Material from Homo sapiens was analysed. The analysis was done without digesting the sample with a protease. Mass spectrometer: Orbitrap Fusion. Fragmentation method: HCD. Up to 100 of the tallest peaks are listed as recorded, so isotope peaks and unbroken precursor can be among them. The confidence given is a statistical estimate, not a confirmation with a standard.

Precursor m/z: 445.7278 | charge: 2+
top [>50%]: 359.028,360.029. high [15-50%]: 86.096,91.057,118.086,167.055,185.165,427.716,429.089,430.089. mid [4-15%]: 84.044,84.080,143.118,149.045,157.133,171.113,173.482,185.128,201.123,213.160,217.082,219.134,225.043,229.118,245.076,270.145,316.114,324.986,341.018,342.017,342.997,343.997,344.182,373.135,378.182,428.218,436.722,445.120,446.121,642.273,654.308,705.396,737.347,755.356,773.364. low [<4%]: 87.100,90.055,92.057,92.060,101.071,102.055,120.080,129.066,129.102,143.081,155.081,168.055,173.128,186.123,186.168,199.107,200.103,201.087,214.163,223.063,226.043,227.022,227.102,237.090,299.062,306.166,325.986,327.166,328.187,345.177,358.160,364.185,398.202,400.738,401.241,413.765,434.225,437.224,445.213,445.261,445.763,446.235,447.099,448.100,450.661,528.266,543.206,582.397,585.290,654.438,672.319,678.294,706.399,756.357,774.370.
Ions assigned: {"118.09": "y1 +V", "219.13": "y2 +T", "306.17": "y3 +S", "434.23": "y5 +AG", "678.29": "y7 +DE", "213.16": "b2 +VL", "328.19": "b3 +D", "528.27": "b5 +EA", "585.29": "b6 +G", "672.32": "b7 +S", "773.36": "b8 +T", "201.12": "y2-18", "345.18": "y4-18", "654.31": "b7-18", "755.36": "b8-18", "185.17": "a2", "436.72": "prec-18^2", "316.11": "int. DEA", "358.16": "int. LDE", "373.14": "int. DEAG", "84.04": "immonium E-18", "86.10": "immonium L/I", "102.06": "immonium E", "87.10": "immonium L/I M+1", "186.17": "a2 M+1", "214.16": "b2 M+1", "437.22": "prec-18^2 M+1", "756.36": "b8-18 M+1", "774.37": "b8 M+1"}
Proposed peptide: VLDEAGSTV 99%
PTMs: none
Molecular formula: C37H63N9O16
Theoretical neutral mass: 889.4393 Da
Error: +2.0 ppm
Share of listed intensity explained: 25%
Bond coverage: 7 of 8
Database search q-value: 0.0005
Order not shown by the fragments: V1-L2